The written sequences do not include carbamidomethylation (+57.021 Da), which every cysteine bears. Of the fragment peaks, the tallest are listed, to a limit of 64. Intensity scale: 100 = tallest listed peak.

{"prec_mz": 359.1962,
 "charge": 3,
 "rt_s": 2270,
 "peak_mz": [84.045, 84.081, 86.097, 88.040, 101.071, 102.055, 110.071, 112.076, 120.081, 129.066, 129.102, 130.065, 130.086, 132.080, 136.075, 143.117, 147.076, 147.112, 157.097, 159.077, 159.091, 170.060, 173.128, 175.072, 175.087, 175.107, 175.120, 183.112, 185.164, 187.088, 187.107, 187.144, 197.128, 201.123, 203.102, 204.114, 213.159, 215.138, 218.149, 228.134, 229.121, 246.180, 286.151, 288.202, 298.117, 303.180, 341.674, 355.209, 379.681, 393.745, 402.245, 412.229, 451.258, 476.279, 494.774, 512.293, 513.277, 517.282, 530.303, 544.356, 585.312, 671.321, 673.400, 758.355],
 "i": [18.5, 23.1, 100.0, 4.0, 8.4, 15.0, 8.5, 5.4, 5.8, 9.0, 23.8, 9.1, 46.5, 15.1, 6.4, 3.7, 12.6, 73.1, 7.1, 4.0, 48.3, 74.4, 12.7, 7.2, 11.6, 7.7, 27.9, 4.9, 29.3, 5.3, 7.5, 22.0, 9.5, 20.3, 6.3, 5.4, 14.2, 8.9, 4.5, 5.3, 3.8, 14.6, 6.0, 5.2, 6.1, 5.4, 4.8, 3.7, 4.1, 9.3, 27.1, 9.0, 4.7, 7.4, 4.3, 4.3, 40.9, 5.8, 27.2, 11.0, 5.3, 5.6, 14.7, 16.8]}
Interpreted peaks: 147.112: y(1)+, 544.356: y(4)+, 673.400: y(5)+, 393.745: y(6)++, 451.258: y(7)++, 494.774: y(8)++, 175.072: b(2)+, 129.102: y(1)-H2O+, 130.086: y(1)-NH3+, 147.076: a(2)+, 84.045: imm. E-H2O, 84.081: imm. K-NH3, 86.097: imm. L/I, 88.040: imm. D, 101.071: imm. Q, 102.055: imm. E
Possible sequences: {"SSDLEQLRK": 0.99}
PTMs: none
Precursor mass error: -0.2 ppm
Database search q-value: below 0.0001
Protein match: Proton-coupled zinc antiporter SLC30A9, mitochondrial (Slc30a9, Q5IRJ6)
Species: Mus musculus
Measured neutral mass: 1074.567 Da

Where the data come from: Sampled organism(s): Mus musculus. Conditions of this sample: genotype: wild type. Digestion enzyme: trypsin. Instrument: Q Exactive Plus; fragmentation: HCD.